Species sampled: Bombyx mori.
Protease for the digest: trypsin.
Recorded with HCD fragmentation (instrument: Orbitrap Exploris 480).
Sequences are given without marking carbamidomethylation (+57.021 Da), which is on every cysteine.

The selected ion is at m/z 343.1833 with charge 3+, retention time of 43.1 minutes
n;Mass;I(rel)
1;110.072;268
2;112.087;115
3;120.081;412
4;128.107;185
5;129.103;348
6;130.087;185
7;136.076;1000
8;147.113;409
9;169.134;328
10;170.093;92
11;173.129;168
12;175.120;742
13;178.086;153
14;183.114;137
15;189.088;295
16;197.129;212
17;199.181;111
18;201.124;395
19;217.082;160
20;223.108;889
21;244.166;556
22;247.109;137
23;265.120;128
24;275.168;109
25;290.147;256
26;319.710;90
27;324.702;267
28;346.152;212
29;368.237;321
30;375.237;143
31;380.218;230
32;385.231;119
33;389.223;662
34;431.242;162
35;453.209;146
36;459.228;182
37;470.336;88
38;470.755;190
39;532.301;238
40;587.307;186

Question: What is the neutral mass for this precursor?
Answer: 1026.528 Da = 3 × (m/z − 1.00728).

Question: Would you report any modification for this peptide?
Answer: No reportable modification.

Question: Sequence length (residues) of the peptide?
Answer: It has 8 residues.

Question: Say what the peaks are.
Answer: 112.087 imm(R-NH3), 120.081 imm(F), 136.076 imm(Y), 175.120 y1, 223.108 a2, 275.168 y4 2+, 324.702 y5 2+, 380.218 y6-H2O 2+, 385.231 y3-NH3, 389.223 y6 2+, 470.755 y7 2+, 532.301 y4-NH3

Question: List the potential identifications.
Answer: SYEVFARR
Estimated confidence: firm

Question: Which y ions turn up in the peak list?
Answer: y1, y4, y5, y6 and y7.

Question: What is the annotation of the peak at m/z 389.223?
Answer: m/z 389.223: y6 2+, the last 6 residues (EVFARR), charge 2+.

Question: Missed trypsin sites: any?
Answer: Yes: after R7 (1 in all).